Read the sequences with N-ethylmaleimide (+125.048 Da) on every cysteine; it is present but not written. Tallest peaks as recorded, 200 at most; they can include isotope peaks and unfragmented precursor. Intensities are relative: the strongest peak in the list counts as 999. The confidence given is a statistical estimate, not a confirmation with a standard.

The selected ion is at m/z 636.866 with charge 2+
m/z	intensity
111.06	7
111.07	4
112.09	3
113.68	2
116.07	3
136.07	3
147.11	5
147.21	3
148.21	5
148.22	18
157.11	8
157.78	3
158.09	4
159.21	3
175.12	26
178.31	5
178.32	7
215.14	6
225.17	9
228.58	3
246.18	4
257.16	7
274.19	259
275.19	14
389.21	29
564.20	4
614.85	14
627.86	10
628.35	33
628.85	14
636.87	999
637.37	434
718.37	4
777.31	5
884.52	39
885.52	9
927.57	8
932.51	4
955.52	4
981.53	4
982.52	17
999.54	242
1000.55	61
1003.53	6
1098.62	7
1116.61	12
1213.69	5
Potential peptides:
  RLATLTLDDVR: 99%
Mods: none
Monoisotopic mass: 1271.7197 Da
Bonds covered: 7 of 10
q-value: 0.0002
Annotated peaks:
112.09 immonium R-NH3
157.11 y1-H2O
158.09 y1-NH3
175.12 y1
215.14 int. TL
257.16 y2-NH3
274.19 y2
275.19 y2 isotope
389.21 y3
627.86 parent-H2O(2+)
628.35 parent-NH3(2+)
628.85 parent-NH3(2+) isotope
636.87 parent(2+)
637.37 parent(2+) isotope
718.37 y6
884.52 b8
885.52 b8 isotope
932.51 y8
981.53 b9-H2O
982.52 b9-NH3
999.54 b9
1000.55 b9 isotope
1003.53 y9
1098.62 b10
1116.61 y10

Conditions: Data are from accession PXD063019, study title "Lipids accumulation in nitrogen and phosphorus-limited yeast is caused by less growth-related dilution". Species in the dataset: Yarrowia lipolytica and Rhodotorula toruloides. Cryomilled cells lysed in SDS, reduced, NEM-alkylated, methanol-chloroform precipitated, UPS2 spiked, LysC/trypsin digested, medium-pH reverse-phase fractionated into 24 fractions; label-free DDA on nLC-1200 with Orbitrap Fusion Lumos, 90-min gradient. For digestion, trypsin was used. Peptides were fragmented with HCD.